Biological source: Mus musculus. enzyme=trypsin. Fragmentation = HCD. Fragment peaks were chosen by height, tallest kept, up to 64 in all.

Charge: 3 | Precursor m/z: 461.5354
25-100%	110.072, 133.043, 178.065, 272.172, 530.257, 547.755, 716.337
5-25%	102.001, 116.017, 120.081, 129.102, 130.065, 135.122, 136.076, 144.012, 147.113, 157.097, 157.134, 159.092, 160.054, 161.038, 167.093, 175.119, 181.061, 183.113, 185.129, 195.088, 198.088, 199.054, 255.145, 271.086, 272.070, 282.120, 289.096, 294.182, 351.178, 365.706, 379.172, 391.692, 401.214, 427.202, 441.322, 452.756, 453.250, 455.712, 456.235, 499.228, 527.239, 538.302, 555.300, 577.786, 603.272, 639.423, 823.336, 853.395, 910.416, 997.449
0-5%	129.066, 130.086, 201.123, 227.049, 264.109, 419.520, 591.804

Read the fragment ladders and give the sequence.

The precursor is at m/z 461.5354, its charge is 3+, and its neutral mass is 1381.584 Da.

Reading the y ions from the C-terminus, with water plus a proton (19.018) as the start:
y1 175.119: +156.101 = R
y2 272.172: +97.053 = P
y3 401.214: +129.042 = E
y4 530.257: +129.043 = E
y5 716.337: +186.080 = W
y6 853.395: +137.058 = H
y7 910.416: +57.021 = G
y8 997.449: +87.033 = S
Step from the final y ion to the whole peptide (MH+): 385.14 = an unread stretch

Sequence with mass gaps: <gap 385.14>SGHWEEPR.

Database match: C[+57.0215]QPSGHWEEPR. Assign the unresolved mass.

385.14: C[+57.0215]QP, 385.142 by calculation
Whole peptide: calculated 1381.583 Da, measured 1381.584.

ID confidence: high, 99%
Peaks accounted for: 175.119 y1, 272.172 y2, 401.214 y3, 530.257 y4, 716.337 y5, 853.395 y6, 427.202 y6(2+), 910.416 y7, 455.712 y7(2+), 997.449 y8, 499.228 y8(2+), 547.755 y9(2+), 289.096 b2, 255.145 y2-NH3, 603.272 y10-NH3(2+), 271.086 b2-H2O, 272.070 b2-NH3, 133.043 a1, 167.093 internal-GH-CO, 195.088 internal-GH, 264.109 internal-SGH-H2O, 282.120 internal-SGH, 379.172 internal-PSGH, 110.072 imm(H), 159.092 imm(W)